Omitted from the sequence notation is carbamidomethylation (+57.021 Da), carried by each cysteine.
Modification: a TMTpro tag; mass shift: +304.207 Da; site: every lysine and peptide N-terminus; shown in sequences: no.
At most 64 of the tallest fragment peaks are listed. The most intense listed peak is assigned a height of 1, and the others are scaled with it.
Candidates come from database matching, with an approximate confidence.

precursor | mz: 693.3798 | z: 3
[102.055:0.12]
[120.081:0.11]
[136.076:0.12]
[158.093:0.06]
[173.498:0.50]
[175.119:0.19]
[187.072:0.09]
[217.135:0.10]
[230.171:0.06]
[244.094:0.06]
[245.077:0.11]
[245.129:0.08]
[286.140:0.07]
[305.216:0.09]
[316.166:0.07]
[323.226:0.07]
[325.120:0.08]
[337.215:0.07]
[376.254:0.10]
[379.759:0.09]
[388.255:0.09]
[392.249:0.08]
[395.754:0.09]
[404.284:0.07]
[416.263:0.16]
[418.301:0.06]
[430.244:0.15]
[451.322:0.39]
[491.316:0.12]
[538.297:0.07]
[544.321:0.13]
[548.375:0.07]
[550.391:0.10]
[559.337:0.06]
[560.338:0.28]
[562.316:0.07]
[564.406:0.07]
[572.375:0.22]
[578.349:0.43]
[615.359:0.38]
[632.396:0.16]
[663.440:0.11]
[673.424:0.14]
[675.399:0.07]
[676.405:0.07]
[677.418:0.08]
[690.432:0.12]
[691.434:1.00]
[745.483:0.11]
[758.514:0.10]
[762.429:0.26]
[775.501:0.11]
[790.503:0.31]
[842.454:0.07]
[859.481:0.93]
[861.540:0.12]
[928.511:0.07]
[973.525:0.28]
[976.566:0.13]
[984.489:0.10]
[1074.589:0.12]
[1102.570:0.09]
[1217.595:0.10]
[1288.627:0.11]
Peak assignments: y1 +R at 175.119, y4 +GAL at 416.263, y5 +Q at 544.321, y6 +A at 615.359, y7 +F at 762.429, y8 +P at 859.481, y8++ at 430.244, y9 +N at 973.525, y10 +E at 1102.570, y11 +D at 1217.595, y12 +A at 1288.627, b1 +S at 392.249, b2 +V at 491.316, b3 +S at 578.349, b4 +L at 691.434, b5 +V at 790.503, b6 +A at 861.540, b7 +D at 976.566, y1-NH3 at 158.093, y8-NH3 at 842.454, b3-H2O at 560.338, b4-H2O at 673.424, a4 at 663.440, internal AD at 187.072, internal PF-CO at 217.135, internal EN at 244.094, internal DE at 245.077, internal PF at 245.129, internal VAD at 286.140, internal PFA at 316.166, Imm-E at 102.055, Imm-F at 120.081, intact tag at 305.216
Proposed peptide: SVSLVADENPFAQGALR (prob. 99%)
Formula: C85[13C]7H149N23[15N]2O29
Calculated monoisotopic mass: 2077.1129 Da
Precursor mass error: +2.3 ppm
Backbone bonds with an ion: 14 of 16
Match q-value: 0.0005
Observed mass: 2077.118 Da

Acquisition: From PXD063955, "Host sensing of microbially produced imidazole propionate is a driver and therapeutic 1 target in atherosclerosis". Organism(s): Mus musculus. Proteins were subjected to digestion with trypsin. Recorded with HCD fragmentation (instrument: Orbitrap Fusion).